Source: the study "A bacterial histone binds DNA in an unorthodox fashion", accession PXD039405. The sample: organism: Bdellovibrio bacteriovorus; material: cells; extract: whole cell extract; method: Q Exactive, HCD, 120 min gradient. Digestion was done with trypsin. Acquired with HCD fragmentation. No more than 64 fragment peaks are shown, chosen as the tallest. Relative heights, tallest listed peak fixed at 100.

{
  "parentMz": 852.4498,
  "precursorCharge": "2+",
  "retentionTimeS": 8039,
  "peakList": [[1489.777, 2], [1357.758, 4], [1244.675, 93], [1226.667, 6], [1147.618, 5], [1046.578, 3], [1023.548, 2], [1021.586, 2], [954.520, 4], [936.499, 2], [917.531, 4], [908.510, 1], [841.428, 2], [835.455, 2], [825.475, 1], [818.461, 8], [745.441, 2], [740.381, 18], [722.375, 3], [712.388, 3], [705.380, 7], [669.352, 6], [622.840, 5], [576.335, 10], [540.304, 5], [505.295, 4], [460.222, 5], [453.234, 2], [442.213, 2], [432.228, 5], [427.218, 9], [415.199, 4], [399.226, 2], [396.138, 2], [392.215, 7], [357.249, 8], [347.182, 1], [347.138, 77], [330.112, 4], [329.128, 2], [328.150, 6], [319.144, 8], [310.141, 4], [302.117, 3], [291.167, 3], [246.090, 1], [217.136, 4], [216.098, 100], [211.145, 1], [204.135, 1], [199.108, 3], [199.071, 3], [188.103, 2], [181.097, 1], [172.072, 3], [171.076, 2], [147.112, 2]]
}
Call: TNMIPTEVLEAITSGK
P(correct): 99%
Chemical formula: C73H126N18O26S; Monoisotopic mass: 1702.8811 Da; Error: +2.3 ppm; Intensity explained: 83%; Bonds covered: 14 of 15; Taxon: Bdellovibrio bacteriovorus
Interpreted peaks: b2 (216.098); y12 (1244.675); b3 (347.138); y6 (576.335); int. PTEV (427.218); y8 (818.461); a3 (319.144); y7 (705.380); y4 (392.215); y12-H2O (1226.667); int. PTE (328.150); int. PTEVL (540.304); a4 (432.228); y12++ (622.840); b4 (460.222); y11 (1147.618); y9 (917.531); y5 (505.295); y13 (1357.758); int. PTE-H2O (310.141); b3-NH3 (330.112); y10 (1046.578); y3 (291.167); b2-NH3 (199.071); int. PT (199.108); a2 (188.103); b3-H2O (329.128); b4-H2O (442.213); y1 (147.112); int. IP (211.145); int. NM (246.090); y2 (204.135); int. PT-H2O (181.097)